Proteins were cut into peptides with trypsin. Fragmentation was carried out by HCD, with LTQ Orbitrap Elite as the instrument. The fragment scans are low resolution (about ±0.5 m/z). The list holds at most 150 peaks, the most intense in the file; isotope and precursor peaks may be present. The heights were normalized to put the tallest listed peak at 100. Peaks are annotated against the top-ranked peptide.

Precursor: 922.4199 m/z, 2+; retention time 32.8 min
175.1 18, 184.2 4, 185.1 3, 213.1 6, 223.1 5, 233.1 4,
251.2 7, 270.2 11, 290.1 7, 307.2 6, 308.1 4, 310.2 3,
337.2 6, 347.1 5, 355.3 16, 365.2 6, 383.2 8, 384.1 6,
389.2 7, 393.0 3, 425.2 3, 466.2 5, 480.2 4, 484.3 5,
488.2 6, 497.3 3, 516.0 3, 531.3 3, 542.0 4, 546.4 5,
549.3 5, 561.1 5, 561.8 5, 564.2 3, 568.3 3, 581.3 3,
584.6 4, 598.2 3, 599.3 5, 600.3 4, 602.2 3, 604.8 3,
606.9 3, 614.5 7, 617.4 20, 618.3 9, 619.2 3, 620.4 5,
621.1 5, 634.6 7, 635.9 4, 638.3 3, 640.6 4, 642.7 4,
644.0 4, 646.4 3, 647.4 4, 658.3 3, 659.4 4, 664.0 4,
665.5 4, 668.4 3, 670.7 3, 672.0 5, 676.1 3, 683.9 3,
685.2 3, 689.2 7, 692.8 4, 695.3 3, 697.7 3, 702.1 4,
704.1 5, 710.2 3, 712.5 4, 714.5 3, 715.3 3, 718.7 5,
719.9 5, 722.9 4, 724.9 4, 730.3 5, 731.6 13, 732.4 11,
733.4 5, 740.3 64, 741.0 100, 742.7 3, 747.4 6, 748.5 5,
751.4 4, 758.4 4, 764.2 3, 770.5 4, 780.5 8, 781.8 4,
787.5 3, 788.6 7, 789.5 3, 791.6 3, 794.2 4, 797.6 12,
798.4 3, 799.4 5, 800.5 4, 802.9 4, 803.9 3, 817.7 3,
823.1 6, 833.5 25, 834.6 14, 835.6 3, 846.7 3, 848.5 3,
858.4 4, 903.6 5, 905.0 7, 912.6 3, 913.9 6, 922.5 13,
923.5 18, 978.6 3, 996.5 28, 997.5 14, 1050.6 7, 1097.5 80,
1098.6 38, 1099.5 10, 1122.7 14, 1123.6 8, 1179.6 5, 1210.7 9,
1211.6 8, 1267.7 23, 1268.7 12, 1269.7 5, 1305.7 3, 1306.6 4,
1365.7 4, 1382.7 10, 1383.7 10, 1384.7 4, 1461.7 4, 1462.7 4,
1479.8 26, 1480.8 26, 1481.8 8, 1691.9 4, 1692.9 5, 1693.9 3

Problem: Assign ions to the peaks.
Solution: 175.1 y1 +R | 290.1 y2 +D | 389.2 y3 +V | 488.2 y4 +V | 617.4 y5 +E | 732.4 y6 +D | 833.5 y7 +T | 996.5 y8 +Y | 1097.5 y9 +T | 1210.7 y10 +I | 1267.7 y11 +G | 1382.7 y12 +D | 1479.8 y13 +P | 740.3 y13^2 | 797.6 y14^2 +N | 251.2 b2 +YS | 365.2 b3 +N | 747.4 b7 | 848.5 b8 +T | 1365.7 y12-17 | 1461.7 y13-18 | 1462.7 y13-17 | 731.6 y13-18^2 | 233.1 b2-18 | 347.1 b3-18 | 730.3 b7-17 | 223.1 a2 | 337.2 a3 | 618.3 y5 iso1 | 733.4 y6 iso1 | 834.6 y7 iso1 | 997.5 y8 iso1 | 1098.6 y9 iso1 | 1211.6 y10 iso1 | 1268.7 y11 iso1 | 1383.7 y12 iso1 | 1480.8 y13 iso1

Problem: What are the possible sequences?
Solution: YSNPDGITYTDEVVDR
Estimated probability: 99%

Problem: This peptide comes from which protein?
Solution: Putative transcriptional regulator, GntR family (Ccel_0722, B8I7U4, Ruminiclostridium cellulolyticum), residues 187 to 202.

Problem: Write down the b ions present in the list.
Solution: b2, b3, b7 and b8.